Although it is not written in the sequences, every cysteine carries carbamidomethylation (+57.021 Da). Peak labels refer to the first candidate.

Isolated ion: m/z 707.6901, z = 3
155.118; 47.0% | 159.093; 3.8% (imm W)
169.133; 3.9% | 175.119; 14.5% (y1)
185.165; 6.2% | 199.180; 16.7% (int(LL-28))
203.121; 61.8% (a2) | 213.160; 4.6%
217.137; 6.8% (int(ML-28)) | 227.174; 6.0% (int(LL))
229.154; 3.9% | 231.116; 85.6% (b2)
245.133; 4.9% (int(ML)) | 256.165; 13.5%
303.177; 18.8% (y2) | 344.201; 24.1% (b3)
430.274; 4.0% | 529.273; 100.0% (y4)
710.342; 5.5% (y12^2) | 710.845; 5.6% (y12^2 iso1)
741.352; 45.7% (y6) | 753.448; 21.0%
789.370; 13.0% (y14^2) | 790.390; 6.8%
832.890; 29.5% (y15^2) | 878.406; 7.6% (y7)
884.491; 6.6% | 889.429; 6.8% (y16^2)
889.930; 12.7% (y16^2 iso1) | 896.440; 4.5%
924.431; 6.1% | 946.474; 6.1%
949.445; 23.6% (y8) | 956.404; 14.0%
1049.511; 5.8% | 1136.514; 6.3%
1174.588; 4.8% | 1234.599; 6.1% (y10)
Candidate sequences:
- VMLLSSAGQWVAHPDPEQR, 99%
Modifications: none; Error: +0.5 ppm; Share of listed intensity explained: 75%; Protein match: Methyl-accepting chemotaxis protein (CCNA_02364, A0A0H3CBW6); Location: 232-250; Neutral mass: 2120.048 Da

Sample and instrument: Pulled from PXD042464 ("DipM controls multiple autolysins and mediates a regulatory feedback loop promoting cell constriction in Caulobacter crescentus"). In terms of species, the sample is from Caulobacter vibrioides. Sample details: strain: NA1000 derivative; material: cells; extract: anti-FLAG co-immunoprecipitation after formaldehyde crosslinking. Protease for the digest: trypsin. Recorded with HCD fragmentation (instrument: Q Exactive Plus).